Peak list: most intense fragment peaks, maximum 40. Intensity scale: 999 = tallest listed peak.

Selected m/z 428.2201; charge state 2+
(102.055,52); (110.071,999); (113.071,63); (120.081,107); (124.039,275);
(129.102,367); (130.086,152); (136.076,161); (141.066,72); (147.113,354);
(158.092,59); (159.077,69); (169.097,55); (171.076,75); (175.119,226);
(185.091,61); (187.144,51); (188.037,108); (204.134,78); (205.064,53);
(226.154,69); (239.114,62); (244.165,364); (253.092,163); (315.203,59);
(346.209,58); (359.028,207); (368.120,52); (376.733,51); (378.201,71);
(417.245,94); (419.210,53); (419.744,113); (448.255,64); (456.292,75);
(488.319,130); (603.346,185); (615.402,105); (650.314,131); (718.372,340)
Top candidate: HDDLLSR
Certainty: very high
Modified residues: none
Elemental formula: C35H58N12O13
Precursor error: +1.2 ppm
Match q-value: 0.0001
Precursor neutral mass: 854.426 Da
Fragment ions: 110.071 -> immonium H | 718.372 -> y6 | 175.119 -> y1 | 603.346 -> y5 | 253.092 -> b2 | 488.319 -> y4 | 158.092 -> y1-NH3 | 419.210 -> precursor-H2O^2 | 368.120 -> b3

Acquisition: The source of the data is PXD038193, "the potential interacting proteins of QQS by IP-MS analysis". The sample was sourced from Arabidopsis thaliana. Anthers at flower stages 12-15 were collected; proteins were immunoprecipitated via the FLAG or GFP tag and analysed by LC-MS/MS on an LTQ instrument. Sample conditions: material: anthers; time: flower stage 12-15; genotype: wild type; extract: anti-FLAG immunoprecipitation. Proteolytic enzyme: trypsin. Instrument used: LTQ. Fragmentation used: HCD.